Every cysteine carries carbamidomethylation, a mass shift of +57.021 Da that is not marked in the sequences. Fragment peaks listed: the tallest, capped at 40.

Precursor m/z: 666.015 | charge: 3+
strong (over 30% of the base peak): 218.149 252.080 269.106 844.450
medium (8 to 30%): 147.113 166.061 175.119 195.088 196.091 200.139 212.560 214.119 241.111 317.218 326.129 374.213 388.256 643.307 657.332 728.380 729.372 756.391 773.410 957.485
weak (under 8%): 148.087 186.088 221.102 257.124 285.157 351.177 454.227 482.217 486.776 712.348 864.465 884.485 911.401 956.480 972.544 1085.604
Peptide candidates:
1. MHGGVAKDDLKAENAAAVAK (firm, 99%)
Modified residues: none
Chemical formula: C84H142N26O28S
Theoretical neutral mass: 1995.0208 Da
Backbone bonds with an ion: 11 of 19
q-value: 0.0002
Protein match: Formate--tetrahydrofolate ligase (fhs, A0A1I7NRS2)
Residues the ladder does not order: M1-H2, G4-V5, A6-D9, E13-A16
Annotation:
147.113 → y1
218.149 → y2
317.218 → y3
388.256 → y4
773.410 → y8
844.450 → y9
972.544 → y10
486.776 → y10++
864.465 → y18++
269.106 → b2
326.129 → b3
482.217 → b5
911.401 → b9
200.139 → y2-H2O
756.391 → y8-NH3
241.111 → a2
186.088 → int(NA)
195.088 → int(HG)
214.119 → int(GGV)
257.124 → int(NAA)
285.157 → int(GGVA)
351.177 → int(HGGV)

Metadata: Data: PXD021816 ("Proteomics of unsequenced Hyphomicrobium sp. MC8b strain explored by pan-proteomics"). Source species: Hyphomicrobium sp. MC8b. Sample details: strain: MC8b; material: cells; medium: mineral minimal medium; time: exponential phase; genome: PRJEB40967. The enzyme used for digestion was trypsin. Acquisition was done on Q Exactive HF.